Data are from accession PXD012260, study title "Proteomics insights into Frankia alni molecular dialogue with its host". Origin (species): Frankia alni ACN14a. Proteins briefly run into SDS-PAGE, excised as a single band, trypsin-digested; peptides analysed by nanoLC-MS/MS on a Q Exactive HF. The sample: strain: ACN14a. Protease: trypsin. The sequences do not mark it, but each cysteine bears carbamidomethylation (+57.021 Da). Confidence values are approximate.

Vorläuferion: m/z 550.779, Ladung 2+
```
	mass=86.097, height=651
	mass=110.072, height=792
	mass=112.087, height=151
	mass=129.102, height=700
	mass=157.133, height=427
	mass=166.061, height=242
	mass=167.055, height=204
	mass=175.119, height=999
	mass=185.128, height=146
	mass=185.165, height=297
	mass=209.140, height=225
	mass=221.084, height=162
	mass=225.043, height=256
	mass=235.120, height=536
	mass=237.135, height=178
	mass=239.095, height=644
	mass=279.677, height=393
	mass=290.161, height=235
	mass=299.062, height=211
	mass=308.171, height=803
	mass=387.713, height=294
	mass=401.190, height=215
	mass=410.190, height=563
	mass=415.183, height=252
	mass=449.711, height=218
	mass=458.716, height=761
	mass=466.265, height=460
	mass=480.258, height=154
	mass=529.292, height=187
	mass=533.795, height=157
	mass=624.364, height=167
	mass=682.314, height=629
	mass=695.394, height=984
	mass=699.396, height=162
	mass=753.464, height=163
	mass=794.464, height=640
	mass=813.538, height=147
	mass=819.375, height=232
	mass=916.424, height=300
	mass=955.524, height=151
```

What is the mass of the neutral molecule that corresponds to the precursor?
1099.543 Da; that is (m/z − 1.00728) times 2.

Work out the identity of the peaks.
86.097 (imm. L/I) | 110.072 (imm. H) | 112.087 (imm. R-NH3) | 157.133 (a2) | 175.119 (y1) | 185.128 (b2) | 235.120 (internal PH) | 410.190 (y7²⁺) | 449.711 (y8-H2O²⁺) | 458.716 (y8²⁺) | 480.258 (y4) | 682.314 (y6) | 819.375 (y7) | 916.424 (y8)

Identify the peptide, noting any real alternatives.
ALPHSDYAAR
Match confidence: very strong
Other candidates: none found

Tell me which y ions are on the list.
y1, y4, y6, y7 and y8.

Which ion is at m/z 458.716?
It is y8²⁺ at m/z 458.716: the last 8 residues (PHSDYAAR), charge 2+.